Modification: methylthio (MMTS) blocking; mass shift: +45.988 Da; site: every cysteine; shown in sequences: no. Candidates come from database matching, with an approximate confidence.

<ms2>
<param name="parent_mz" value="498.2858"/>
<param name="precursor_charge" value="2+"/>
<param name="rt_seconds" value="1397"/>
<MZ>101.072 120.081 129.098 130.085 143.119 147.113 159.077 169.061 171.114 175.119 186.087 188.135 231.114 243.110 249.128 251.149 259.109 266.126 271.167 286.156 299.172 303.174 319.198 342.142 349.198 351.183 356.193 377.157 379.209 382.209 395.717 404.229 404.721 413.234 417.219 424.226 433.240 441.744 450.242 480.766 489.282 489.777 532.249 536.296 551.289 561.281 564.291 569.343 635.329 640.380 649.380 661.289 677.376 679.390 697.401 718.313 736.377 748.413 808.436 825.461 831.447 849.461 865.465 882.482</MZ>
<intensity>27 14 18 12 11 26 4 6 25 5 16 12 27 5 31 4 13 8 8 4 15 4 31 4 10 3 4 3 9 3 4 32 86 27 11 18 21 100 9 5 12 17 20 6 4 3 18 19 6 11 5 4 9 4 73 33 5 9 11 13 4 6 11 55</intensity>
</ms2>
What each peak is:
147.113,y1
319.198,y3
569.343,y5
640.380,y6
697.401,y7
825.461,y8
413.234,y8(2+)
882.482,y9
441.744,y9(2+)
171.114,b2
299.172,b3
356.193,b4
564.291,b6
677.376,b7
748.413,b8
849.461,b9
130.085,y1-NH3
679.390,y7-H2O
808.436,y8-NH3
404.229,y8-H2O(2+)
404.721,y8-NH3(2+)
831.447,b9-H2O
143.119,a2
536.296,a6
649.380,a7
489.282,prec-H2O(2+)
489.777,prec-NH3(2+)
186.087,int. GQ
243.110,int. GQG
251.149,int. HI
266.126,int. GAH
379.209,int. GAHI
101.072,imm. Q
Peptide candidates:
1. IGQGAHIATK | 99%
Mods: none | Elemental formula: C43H74N14O13 | Calculated monoisotopic mass: 994.5560 Da | Error: +1.1 ppm | Share of listed intensity explained: 69% | Bond coverage: 9 of 9 | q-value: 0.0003 | Stretches of unproven order: none

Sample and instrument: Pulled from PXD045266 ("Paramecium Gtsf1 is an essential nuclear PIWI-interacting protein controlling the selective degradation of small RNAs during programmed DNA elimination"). The material is from Paramecium triaurelia. Sample conditions: strain: 51; material: whole cells; time: about 1.5 h before onset of autogamy; extract: anti-FLAG immunoprecipitation. Proteolysis was carried out with trypsin. The mass spectrometer used for acquisition was LTQ Orbitrap Elite.